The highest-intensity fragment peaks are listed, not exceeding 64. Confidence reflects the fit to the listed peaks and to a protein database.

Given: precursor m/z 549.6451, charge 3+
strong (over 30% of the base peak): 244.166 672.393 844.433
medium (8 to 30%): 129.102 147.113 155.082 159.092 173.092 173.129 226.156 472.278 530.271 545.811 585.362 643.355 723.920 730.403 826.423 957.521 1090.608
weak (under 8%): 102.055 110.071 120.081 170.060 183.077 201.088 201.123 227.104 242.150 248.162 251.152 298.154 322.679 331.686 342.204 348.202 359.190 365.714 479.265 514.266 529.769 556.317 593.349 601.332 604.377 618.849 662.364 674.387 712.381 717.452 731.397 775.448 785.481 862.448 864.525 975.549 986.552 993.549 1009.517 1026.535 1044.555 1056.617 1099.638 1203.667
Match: EAPLHISNLSLIDPK
Posterior probability: 0.99
Not ruled out: none
PTMs: none
Bond coverage: 11 of 14
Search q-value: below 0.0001
Protein match: Large ribosomal subunit protein uL24 (rplX, F0RF03)
Residues: 63-77
Protein's organism: Cellulophaga lytica
Observed mass: 1645.913 Da
Residues whose order the peaks leave open: E1-A2, P3-L4, S7-N8
Ions assigned:
147.113,y1 +K
244.166,y2 +P
359.190,y3 +D
472.278,y4 +I
585.362,y5 +L
672.393,y6 +S
785.481,y7 +L
986.552,y9 +SN
1099.638,y10 +I
618.849,y11^2+ +H
723.920,y13^2+ +PL
201.088,b2 +EA
862.448,b8
129.102,y1-H2O
226.156,y2-H2O
183.077,b2-H2O
530.271,b5-H2O
643.355,b6-H2O
844.433,b8-H2O
957.521,b9-H2O
479.265,b9-H2O^2+
1044.555,b10-H2O
102.055,a1
173.092,a2
173.129,IS-CO internal
201.123,IS internal
251.152,LH internal
342.204,LID internal
348.202,PLH internal
662.364,PLHISN internal
110.071,imm(H)

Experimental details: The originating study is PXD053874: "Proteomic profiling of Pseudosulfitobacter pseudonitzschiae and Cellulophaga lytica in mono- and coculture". Species in the dataset: Cellulophaga lytica and Pseudosulfitobacter pseudonitzschiae. The sample: material: cells from agar colonies; medium: RMAR agar (1.2% agar). The protease used was trypsin. Acquisition: HCD on Orbitrap Exploris 480.